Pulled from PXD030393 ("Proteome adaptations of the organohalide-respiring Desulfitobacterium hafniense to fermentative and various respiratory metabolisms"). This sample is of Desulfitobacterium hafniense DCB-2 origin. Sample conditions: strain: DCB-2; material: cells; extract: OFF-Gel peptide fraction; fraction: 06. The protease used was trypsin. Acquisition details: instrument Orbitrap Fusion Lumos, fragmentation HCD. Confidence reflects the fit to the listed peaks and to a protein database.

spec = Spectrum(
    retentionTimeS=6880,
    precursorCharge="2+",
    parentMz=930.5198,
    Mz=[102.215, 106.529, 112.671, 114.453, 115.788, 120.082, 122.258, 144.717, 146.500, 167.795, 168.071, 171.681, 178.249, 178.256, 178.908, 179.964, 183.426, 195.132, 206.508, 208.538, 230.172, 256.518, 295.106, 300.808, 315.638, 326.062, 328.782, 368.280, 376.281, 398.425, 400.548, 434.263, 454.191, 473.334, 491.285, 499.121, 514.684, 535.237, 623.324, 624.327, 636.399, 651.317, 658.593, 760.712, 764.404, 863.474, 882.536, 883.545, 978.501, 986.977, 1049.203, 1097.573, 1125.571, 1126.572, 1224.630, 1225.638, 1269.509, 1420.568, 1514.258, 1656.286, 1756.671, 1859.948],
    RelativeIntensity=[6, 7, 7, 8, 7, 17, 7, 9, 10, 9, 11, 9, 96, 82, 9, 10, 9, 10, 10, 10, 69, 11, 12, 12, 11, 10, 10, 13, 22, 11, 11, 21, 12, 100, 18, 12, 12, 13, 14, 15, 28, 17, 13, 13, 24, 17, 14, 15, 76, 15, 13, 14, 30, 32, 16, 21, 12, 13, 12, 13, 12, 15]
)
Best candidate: [TMT6plex]-FGGC[Carbamidomethyl]LVDFVYPK[TMT6plex]
Conf.: 0.99
Chemical formula: C83[13C]8H136N16[15N]2O21S
Calculated mass: 1859.0057 Da
Bonds covered: 10 of 11
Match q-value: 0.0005
Protein match: 4Fe-4S ferredoxin-type domain-containing protein (Dhaf_3083, B8G045)
Protein positions: 477-488
Termini: one end was not made by the enzyme
Stretches of unproven order: F1-G2
What each peak is:
- y1+, 376.281
- y2+, 473.334
- y3+, 636.399
- y5+, 882.536
- b2+, 434.263
- b3+, 491.285
- b4+, 651.317
- b5+, 764.404
- b6+, 863.474
- b7+, 978.501
- b8+, 1125.571
- b9+, 1224.630
- a4+, 623.324
- a8+, 1097.573
- F immonium, 120.082
- whole tag, 230.172
- y5+ isotope, 883.545
- b8+ isotope, 1126.572
- b9+ isotope, 1225.638